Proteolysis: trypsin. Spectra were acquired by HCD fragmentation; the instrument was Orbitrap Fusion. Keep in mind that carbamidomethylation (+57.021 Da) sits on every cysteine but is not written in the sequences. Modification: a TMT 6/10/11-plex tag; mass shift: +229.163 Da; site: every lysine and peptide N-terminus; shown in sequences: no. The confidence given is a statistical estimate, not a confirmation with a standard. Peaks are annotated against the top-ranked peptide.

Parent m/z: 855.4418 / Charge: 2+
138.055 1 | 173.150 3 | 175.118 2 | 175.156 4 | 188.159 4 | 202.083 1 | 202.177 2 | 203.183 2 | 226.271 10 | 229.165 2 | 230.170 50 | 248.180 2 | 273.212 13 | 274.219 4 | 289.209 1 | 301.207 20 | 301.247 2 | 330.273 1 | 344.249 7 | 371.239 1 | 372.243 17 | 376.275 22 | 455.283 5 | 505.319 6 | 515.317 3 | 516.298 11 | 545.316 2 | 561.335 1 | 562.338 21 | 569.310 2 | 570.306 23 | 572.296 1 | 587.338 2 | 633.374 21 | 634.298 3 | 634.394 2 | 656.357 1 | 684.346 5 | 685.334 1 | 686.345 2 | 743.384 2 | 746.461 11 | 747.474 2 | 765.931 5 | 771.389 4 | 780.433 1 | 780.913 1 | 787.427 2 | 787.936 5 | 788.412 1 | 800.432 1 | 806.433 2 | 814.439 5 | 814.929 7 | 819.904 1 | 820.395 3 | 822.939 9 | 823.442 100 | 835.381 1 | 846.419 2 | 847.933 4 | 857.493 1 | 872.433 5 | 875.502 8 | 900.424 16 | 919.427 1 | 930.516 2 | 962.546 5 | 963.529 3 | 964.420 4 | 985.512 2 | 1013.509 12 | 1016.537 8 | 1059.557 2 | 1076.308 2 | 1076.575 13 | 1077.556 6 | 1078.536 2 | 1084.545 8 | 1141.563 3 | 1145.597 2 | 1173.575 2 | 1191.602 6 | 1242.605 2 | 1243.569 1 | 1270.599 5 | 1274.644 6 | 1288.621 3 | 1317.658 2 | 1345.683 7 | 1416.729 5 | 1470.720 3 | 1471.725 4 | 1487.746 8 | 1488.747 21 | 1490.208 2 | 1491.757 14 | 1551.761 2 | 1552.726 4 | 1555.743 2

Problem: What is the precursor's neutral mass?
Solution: M = (m/z − 1.00728) × 2 = 1708.869 Da.

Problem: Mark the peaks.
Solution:
376.275 → y1 +K
505.319 → y2 +E
562.338 → y3 +G
633.374 → y4 +A
746.461 → y5 +I
875.502 → y6 +E
1076.575 → y8 +NS
1191.602 → y9 +D
301.207 → b1 +A
372.243 → b2 +A
634.298 → b4 +M(+15.99)D
835.381 → b6 +NS
964.420 → b7 +E
545.316 → y3-NH3
857.493 → y6-H2O
1059.557 → y8-NH3
1274.644 → y10-CH4SO
1345.683 → y11-CH4SO
455.283 → b3-CH4SO
570.306 → b4-CH4SO
684.346 → b5-CH4SO
900.424 → b7-CH4SO
1013.509 → b8-CH4SO
1084.545 → b9-CH4SO
1141.563 → b10-CH4SO
273.212 → a1
344.249 → a2
823.442 → p-CH4SO++
230.170 → intact tag

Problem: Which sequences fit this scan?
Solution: AAM(+15.99)DNSEIAGEK
Confidence in the match: 0.99

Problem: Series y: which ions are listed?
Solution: y1, y2, y3, y4, y5, y6, y8 and y9.

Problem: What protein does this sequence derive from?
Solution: MICOS complex subunit MIC60 (IMMT, Q16891), residues 258 to 269.

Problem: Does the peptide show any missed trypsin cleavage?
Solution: The peptide contains none.